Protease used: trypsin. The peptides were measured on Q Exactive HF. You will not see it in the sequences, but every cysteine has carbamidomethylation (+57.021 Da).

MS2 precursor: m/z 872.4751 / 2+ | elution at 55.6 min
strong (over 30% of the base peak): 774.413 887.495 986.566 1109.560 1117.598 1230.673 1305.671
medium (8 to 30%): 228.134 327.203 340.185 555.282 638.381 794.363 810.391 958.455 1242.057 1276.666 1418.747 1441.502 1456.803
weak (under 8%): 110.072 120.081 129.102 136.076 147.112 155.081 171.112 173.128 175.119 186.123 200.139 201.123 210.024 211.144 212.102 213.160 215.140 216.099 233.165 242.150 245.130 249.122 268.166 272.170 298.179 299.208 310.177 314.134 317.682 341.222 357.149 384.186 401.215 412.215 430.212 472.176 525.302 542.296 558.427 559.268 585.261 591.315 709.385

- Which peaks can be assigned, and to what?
  175.12 is y1 +R | 401.22 is y3 +PE | 774.41 is y6 +PYL | 887.50 is y7 +L | 986.57 is y8 +V | 1117.60 is y9 +M | 201.12 is b2 +SL | 384.19 is y3-NH3 | 173.13 is a2 | 211.14 is internal-LP | 213.16 is internal-VL | 245.13 is internal-LM | 314.13 is internal-SPE | 340.19 is internal-PEL | 136.08 is Y immonium

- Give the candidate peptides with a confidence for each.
  SLSPELMVLPYLPER, 0.99

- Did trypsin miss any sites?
  Count: 0.

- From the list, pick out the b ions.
  b2.

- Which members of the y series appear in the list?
  y1, y3, y6, y7, y8 and y9.